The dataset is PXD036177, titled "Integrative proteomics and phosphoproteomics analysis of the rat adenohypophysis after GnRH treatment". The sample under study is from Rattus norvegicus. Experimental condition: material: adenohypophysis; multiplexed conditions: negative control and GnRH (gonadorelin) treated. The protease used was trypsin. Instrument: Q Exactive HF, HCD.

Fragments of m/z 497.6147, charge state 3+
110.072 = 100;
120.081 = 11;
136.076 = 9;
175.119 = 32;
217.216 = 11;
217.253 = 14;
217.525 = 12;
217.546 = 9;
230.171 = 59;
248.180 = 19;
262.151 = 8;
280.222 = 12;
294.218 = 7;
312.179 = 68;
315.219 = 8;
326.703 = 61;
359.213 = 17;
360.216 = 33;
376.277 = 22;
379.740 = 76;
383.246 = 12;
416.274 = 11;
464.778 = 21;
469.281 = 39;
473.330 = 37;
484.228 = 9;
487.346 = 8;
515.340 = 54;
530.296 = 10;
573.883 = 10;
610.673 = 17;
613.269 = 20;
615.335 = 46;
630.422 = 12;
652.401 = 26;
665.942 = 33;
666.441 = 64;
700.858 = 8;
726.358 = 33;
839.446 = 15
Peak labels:
110.072,immonium H
175.119,y1
230.171,cleaved tag
312.179,y2
326.703,b4^2+
383.246,b5^2+
416.274,b2
484.228,y4
487.346,a3
515.340,b3
613.269,y5
652.401,b4
726.358,y6
839.446,y7
Suggested sequence: [TMT6plex]-VSVHIIEGDHR
Posterior probability: 0.99
Mods: a TMT 6/10/11-plex tag on the N-terminus | Chemical formula: C62[13C]4H108N19[15N]O19 | Monoisotopic mass: 1489.8204 Da | Mass error: +1.2 ppm | Share of listed intensity explained: 47% | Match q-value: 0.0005 | Protein's organism: Rattus norvegicus | Order not shown by the fragments: V1-S2, G8-D9